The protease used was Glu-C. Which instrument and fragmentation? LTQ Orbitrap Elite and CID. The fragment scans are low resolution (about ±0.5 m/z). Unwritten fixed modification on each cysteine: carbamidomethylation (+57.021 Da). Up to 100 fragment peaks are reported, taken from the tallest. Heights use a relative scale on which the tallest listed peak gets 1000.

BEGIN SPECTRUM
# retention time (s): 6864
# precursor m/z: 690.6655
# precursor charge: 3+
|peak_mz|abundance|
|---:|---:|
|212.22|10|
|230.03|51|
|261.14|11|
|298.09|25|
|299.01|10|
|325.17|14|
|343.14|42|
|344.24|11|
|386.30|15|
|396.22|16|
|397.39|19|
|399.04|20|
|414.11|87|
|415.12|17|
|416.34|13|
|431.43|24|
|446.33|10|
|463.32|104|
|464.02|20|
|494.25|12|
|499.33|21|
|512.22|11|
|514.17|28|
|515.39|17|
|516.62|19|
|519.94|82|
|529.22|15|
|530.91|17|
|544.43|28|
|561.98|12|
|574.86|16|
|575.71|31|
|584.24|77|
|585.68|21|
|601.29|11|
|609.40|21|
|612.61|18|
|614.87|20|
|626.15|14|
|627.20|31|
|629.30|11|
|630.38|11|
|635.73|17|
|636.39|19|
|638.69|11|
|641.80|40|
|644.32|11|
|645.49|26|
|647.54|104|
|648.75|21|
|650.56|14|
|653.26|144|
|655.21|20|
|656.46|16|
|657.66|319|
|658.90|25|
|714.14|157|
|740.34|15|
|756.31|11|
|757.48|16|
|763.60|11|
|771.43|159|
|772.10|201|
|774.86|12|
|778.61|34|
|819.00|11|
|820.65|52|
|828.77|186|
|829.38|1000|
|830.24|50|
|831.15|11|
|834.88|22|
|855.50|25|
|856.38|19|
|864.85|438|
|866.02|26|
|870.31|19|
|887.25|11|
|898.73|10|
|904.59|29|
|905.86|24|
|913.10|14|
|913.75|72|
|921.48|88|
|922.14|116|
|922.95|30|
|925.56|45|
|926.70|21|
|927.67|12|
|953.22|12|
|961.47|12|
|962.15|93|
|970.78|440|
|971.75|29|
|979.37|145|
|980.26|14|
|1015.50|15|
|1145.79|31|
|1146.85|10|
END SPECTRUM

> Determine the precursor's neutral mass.
It is 2068.975 Da, since (m/z − 1.00728) × 3 gives that value.

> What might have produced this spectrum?
(ac)-ADNADDLFQIPKNFYKE
Conf.: 0.99

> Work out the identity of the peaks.
  343.14 b3
  414.11 b4
  415.12 b4 M+1
  463.32 y7(2+)
  519.94 y8(2+)
  627.20 b6-17
  653.26 y16(3+)
  657.66 y10(2+)
  714.14 y11(2+)
  771.43 y12(2+)
  829.38 y13(2+)
  864.85 y14(2+)
  904.59 b8
  921.48 y15(2+)
  925.56 y7
  926.70 y7 M+1
  962.15 b16(2+)
  979.37 y16(2+)

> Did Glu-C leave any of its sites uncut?
No.